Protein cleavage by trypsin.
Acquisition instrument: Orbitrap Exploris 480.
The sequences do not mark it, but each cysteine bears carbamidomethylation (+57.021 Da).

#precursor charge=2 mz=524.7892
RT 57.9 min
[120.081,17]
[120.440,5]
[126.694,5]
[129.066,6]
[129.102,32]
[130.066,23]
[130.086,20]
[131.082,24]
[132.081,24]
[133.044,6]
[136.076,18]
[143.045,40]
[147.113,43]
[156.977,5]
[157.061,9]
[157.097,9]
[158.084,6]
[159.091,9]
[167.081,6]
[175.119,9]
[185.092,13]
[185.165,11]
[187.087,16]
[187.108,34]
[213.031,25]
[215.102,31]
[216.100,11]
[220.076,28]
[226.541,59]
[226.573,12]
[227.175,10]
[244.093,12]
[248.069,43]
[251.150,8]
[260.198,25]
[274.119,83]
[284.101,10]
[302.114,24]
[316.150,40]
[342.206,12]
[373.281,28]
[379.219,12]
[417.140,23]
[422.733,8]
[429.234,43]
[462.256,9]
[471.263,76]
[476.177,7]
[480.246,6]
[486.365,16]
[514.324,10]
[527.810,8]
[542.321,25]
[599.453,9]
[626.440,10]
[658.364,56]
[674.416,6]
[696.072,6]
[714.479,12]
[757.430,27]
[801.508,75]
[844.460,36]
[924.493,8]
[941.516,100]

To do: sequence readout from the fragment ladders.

Neutral precursor mass: 1047.564 Da, from m/z 524.7892 at charge 2+.

y series read C-terminus first; origin at water plus a proton (19.018):
y1 147.113: +128.095 = K
y2 260.198: +113.085 = L/I
y3 373.281: +113.083 = L/I
y4 486.365: +113.084 = L/I
y5 599.453: +113.088 = L/I
y6 714.479: +115.026 = D
y7 801.508: +87.029 = S
Gap from the last y ion to MH+: 247.06 = a gap that may be C(+57.02) + S (this step gives no order)

Putting the steps together: [gap 247.06]SDLLLLK. This is not a full sequence. L is written for L/I.

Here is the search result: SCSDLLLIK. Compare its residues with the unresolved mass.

SC[Carbamidomethyl] accounts for the 247.06 gap (calc. 247.063).
Total: 1047.563 Da calculated, 1047.564 Da from the precursor.

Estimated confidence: almost certain, 99%
Fragment ions: y7 (801.508), int SDLL (429.234), b2 (248.069), y1 (147.113), int SDL (316.150), y1-H2O (129.102), a2 (220.076), y3 (373.281), y2 (260.198), y1-NH3 (130.086), y4 (486.365), y6 (714.479), int DLL (342.206), y5 (599.453), int CSDL (476.177), imm C(cam) (133.044)